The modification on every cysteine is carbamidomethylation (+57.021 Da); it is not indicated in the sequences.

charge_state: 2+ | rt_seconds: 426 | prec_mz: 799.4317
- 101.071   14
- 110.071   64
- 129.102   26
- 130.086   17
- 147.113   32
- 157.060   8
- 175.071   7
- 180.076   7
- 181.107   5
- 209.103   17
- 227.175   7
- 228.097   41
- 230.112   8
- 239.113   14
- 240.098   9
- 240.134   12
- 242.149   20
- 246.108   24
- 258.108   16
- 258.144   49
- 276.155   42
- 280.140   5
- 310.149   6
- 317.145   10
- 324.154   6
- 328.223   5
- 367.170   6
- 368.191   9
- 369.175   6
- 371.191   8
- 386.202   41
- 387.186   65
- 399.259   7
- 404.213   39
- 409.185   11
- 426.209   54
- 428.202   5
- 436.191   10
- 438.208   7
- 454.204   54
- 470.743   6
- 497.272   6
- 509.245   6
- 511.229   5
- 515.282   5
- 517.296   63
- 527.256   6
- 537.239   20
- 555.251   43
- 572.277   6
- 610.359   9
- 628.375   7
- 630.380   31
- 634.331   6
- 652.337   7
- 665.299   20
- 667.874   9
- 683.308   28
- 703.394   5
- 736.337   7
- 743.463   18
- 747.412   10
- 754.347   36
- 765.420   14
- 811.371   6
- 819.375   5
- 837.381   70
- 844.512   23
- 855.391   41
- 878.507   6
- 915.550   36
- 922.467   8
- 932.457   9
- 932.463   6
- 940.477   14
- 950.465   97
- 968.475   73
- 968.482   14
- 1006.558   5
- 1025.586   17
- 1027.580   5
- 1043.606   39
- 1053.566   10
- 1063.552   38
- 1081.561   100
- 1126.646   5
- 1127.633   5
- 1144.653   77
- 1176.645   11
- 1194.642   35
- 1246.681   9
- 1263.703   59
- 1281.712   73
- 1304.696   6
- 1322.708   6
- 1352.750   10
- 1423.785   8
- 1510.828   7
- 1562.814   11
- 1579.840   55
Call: SSAAHTQATLLLQEK (0.99)
Molecular formula: C68H116N20O24; Monoisotopic mass: 1596.8471 Da; Mass error: +1.1 ppm; Matched intensity: 83%; Precursor neutral mass: 1596.849 Da
Peak labels: 101.071 = immonium Q; 110.071 = immonium H; 129.102 = y1-H2O; 130.086 = y1-NH3; 147.113 = y1; 157.060 = b2-H2O; 175.071 = b2; 181.107 = int. AH-CO; 209.103 = int. AH; 227.175 = int. LL; 228.097 = b3-H2O; 230.112 = int. TQ; 239.113 = int. HT; 240.098 = int. QE-H2O; 242.149 = int. LQ; 246.108 = b3; 258.108 = int. QE; 258.144 = y2-H2O; 276.155 = y2; 280.140 = int. AAH; 310.149 = int. AHT; 317.145 = b4; 328.223 = int. TLL; 367.170 = int. HTQ; 371.191 = int. LQE; 386.202 = y3-H2O; 387.186 = y3-NH3; 399.259 = int. ATLL; 404.213 = y3; 426.209 = a5; 428.202 = b9^2+; 436.191 = b5-H2O; 438.208 = int. AHTQ; 454.204 = b5; 517.296 = y4; 527.256 = a6; 537.239 = b6-H2O; 555.251 = b6; 630.380 = y5; 665.299 = b7-H2O; 667.874 = y12-H2O^2+; 683.308 = b7; 703.394 = y13-H2O^2+; 736.337 = b8-H2O; 743.463 = y6; 754.347 = b8; 837.381 = b9-H2O; 844.512 = y7; 855.391 = b9; 915.550 = y8; 940.477 = a10; 950.465 = b10-H2O; 968.482 = b10; 1043.606 = y9; 1053.566 = a11; 1063.552 = b11-H2O; 1081.561 = b11; 1126.646 = y10-H2O; 1127.633 = y10-NH3; 1144.653 = y10; 1194.642 = b12; 1263.703 = y11-H2O; 1281.712 = y11; 1304.696 = b13-H2O; 1322.708 = b13; 1352.750 = y12; 1423.785 = y13; 1510.828 = y14

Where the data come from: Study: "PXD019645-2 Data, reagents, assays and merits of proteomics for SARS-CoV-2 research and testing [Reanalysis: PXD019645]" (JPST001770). Digestion enzyme: trypsin. Analysis was carried out on Orbitrap Fusion Lumos.